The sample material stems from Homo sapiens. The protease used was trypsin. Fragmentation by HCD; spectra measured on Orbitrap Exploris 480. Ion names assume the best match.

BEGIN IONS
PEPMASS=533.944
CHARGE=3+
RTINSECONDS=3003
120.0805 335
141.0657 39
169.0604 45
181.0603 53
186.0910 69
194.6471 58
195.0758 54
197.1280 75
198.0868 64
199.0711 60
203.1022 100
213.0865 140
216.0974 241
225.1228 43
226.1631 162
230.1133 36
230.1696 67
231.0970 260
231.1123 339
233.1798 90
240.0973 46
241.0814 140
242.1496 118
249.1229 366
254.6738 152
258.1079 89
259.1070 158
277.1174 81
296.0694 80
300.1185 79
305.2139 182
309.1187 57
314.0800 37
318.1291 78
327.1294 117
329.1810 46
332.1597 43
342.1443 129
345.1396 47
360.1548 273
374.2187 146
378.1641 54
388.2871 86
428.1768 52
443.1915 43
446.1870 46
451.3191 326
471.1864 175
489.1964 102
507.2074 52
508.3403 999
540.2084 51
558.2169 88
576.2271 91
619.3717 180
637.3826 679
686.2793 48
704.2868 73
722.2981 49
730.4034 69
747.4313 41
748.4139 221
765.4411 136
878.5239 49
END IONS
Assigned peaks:
ion	m/z
Imm-F	120.0805
int(SQ-H2O)	198.0868
int(TE-CO)	203.1022
int(TE-H2O)	213.0865
int(SQ)	216.0974
y1^2+	226.1631
int(QE-CO)	230.1133
int(TE)	231.0970
int(QE-H2O)	240.0973
int(QL)	242.1496
a2	249.1229
y2^2+	254.6738
int(QE)	258.1079
b2-H2O	259.1070
b2	277.1174
int(TES-H2O)	300.1185
cleaved tag	305.2139
int(TES)	318.1291
int(ESQ-H2O)	327.1294
int(SQL)	329.1810
int(ESQ)	345.1396
b3-H2O	360.1548
y4-H2O^2+	374.2187
b3	378.1641
int(TESQ)	446.1870
y1	451.3191
b4-H2O	489.1964
b4	507.2074
y2	508.3403
b5-H2O	576.2271
y3-H2O	619.3717
y3	637.3826
b6-H2O	704.2868
b6	722.2981
y4-H2O	747.4313
y4-NH3	748.4139
y4	765.4411
y5	878.5239
Best hit: EFTESQLQEGK(tmtpro)
P(correct): 99%
Other possibilities: none in contention
Mods: a TMTpro tag on K11; Formula: C63[13C]7H111N15[15N]2O25; Calculated mass: 1598.8113 Da; Share of listed intensity explained: 75%; Bonds covered: 8 of 10; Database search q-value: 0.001; Protein match: Transgelin (TAGLN, Q01995); Protein positions: 162-172; Organism: Homo sapiens; Neutral mass: 1598.810 Da; Stretches of unproven order: E1-F2, S5-Q6